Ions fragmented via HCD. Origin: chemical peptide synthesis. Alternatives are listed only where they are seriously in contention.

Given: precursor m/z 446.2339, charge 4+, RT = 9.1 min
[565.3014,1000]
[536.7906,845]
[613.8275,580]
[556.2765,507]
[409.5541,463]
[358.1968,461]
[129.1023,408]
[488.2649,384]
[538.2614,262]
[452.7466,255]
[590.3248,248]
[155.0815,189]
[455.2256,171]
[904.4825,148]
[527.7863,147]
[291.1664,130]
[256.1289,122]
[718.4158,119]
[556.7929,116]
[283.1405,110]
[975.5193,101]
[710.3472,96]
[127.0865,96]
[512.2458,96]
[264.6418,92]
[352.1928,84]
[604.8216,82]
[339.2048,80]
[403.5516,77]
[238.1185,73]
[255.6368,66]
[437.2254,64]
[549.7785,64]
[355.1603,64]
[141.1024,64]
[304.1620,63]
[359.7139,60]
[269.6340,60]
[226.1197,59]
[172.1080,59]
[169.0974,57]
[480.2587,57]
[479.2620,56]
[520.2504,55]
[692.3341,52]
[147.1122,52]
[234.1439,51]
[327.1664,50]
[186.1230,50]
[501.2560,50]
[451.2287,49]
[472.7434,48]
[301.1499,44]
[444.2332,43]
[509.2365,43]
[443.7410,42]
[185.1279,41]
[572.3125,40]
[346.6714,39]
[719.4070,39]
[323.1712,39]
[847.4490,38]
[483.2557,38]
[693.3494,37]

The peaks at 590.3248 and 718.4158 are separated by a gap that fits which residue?
The step is 128.0910; lysine (K) has residue mass 128.0950 and matches it.

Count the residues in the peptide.
19 residues.

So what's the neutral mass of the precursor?
By the relation M = (m/z − 1.00728) × 4, M is 1780.906 Da.

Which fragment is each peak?
mz,ion
147.1122,y1+
234.1439,y2+
291.1664,y3+
590.3248,y6+
718.4158,y7+
359.7139,y7++
904.4825,y9+
452.7466,y9++
975.5193,y10+
488.2649,y10++
536.7906,y11++
358.1968,y11+++
565.3014,y12++
613.8275,y13++
409.5541,y13+++
301.1499,b3+
455.2256,b5+
556.2765,b6+
327.1664,b7++
710.3472,b8+
129.1023,y1-H2O+
572.3125,y6-H2O+
443.7410,y9-H2O++
444.2332,y9-NH3++
479.2620,y10-H2O++
527.7863,y11-H2O++
556.7929,y12-NH3++
604.8216,y13-H2O++
283.1405,b3-H2O+
538.2614,b6-H2O+
269.6340,b6-H2O++
692.3341,b8-H2O+
346.6714,b8-H2O++
127.0865,int PG-CO
141.1024,int PA-CO
155.0815,int PG
169.0974,int PA
186.1230,int GK
226.1197,int GPA
238.1185,int PGT-H2O
256.1289,int PGT
323.1712,int PGPA
355.1603,int PAGE
483.2557,int PAGEK
509.2365,int PGPAGE

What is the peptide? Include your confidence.
1. DGKPGTPGPAGEKGNKGSK | 0.99

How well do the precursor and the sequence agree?
Error in ppm: -0.2 (calculated m/z 446.2340).